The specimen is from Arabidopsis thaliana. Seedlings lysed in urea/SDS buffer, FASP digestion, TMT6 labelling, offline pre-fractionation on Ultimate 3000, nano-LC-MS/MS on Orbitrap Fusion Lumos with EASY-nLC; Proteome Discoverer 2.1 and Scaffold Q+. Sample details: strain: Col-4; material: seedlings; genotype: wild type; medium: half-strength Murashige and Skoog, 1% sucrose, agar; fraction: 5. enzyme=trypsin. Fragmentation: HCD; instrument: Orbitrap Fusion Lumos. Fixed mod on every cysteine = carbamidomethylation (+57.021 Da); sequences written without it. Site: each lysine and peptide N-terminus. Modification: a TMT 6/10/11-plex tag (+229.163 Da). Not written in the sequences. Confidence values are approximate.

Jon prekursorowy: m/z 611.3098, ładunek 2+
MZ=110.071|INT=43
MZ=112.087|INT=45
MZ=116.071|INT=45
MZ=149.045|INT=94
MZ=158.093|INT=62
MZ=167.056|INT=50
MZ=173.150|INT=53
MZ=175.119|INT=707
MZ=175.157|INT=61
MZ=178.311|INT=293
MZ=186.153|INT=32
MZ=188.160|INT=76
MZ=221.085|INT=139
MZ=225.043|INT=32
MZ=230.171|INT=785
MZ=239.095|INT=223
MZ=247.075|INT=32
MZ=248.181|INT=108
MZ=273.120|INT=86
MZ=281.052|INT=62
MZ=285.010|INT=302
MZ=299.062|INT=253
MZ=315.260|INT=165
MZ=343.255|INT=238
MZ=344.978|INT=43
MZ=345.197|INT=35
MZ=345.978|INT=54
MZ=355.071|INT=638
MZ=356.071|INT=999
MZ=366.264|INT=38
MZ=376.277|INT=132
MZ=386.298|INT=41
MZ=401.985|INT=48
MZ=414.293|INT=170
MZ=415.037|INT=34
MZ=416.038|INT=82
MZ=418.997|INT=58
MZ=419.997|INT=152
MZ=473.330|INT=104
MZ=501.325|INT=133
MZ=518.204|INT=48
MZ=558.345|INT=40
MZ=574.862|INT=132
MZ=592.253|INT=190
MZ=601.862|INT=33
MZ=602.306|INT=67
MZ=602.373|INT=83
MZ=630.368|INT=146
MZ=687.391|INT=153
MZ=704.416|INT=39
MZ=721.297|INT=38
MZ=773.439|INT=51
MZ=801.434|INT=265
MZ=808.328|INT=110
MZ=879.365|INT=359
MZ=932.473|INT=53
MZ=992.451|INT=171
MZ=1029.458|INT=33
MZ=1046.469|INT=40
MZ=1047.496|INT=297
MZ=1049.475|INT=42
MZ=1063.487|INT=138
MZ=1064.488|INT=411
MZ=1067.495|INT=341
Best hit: LASEGNMDR
Assignment confidence: high, 99%
Theoretical neutral mass: 1220.6022 Da | Mass error: +2.3 ppm | Backbone bonds with an ion: 8 of 8 | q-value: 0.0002 | Residues whose order the peaks leave open: none
Annotated peaks:
230.171 → cleaved tag
175.119 → y1
879.365 → y8
1047.496 → b8
801.434 → b6
343.255 → b1
592.253 → y5
414.293 → b2
315.260 → a1
687.391 → b5
630.368 → b4
501.325 → b3
808.328 → y7
473.330 → a3
273.120 → y2-NH3
602.373 → a4
602.306 → precursor-H2O++
158.093 → y1-NH3
932.473 → b7
773.439 → a6
518.204 → y4-NH3
112.087 → immonium R-NH3
386.298 → a2
721.297 → y6